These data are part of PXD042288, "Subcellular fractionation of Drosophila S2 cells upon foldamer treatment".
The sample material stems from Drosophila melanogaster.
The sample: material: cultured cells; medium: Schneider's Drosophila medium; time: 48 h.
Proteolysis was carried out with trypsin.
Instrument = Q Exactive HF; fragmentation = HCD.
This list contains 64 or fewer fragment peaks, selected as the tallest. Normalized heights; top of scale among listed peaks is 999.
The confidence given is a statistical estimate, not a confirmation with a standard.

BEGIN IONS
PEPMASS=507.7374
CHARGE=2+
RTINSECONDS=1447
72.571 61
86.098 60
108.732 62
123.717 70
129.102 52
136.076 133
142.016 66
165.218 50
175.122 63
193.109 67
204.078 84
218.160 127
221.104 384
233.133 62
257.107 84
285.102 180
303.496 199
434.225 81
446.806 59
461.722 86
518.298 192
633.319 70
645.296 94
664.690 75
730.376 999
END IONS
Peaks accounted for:
175.122,y1
518.298,y4
633.319,y5
730.376,y6
434.225,y7(2+)
285.102,b2
221.104,b2-CH4SO
257.107,a2
86.098,imm L/I
Possible peptides:
#1 M[Oxidation]HPDLTER 99%
Chemical formula: C41H67N13O15S
Monoisotopic mass: 1013.4600 Da
Precursor mass error: +0.2 ppm
Observed mass: 1013.460 Da
Order not shown by the fragments: L5-E7